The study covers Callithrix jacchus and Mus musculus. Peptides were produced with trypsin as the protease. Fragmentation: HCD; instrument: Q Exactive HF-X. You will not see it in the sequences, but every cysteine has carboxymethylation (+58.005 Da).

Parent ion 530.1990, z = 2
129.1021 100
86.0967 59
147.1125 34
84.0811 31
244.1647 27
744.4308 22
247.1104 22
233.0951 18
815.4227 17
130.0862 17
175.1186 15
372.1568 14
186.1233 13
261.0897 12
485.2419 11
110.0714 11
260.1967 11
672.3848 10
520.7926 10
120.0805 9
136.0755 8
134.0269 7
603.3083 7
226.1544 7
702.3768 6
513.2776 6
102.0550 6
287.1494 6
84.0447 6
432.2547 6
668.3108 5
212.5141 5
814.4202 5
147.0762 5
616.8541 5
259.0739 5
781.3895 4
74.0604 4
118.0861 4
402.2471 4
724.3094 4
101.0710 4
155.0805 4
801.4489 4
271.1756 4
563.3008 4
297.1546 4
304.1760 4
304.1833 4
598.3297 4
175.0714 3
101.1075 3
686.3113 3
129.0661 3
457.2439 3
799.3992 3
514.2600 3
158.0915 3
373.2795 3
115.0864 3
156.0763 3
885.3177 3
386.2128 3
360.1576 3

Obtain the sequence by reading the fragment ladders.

The 2+ precursor at m/z 530.1990 corresponds to a neutral mass of 1058.383 Da.

y series (read from the C-terminus; start 19.018, water plus a proton):
y1 175.1186: +156.1008 = R
y? 432.2547: +257.1361 = possibly A + W, or E + K, or R + T
y? 563.3008: +131.0461 = M
y? 724.3094: +161.0086 = C(+58.01)
y? 885.3177: +161.0083 = C(+58.01)
What is left from the last y ion to MH+: 174.07 = perhaps S + S

These steps get as far as {174.07}CCM{257.1361}R, leaving the gaps open.

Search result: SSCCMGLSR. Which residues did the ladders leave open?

The gap of 174.07 is SS, calculated 174.064.
The gap of 257.1361 is GLS, calculated 257.138.
Whole peptide: calculated 1058.383 Da, measured 1058.383.

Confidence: firm
What each peak is: 86.10 [Imm-L/I], 147.08 [a2], 158.09 [y1-NH3], 175.07 [b2], 175.12 [y1], 432.25 [y4], 563.30 [y5], 724.31 [y6], 885.32 [y7]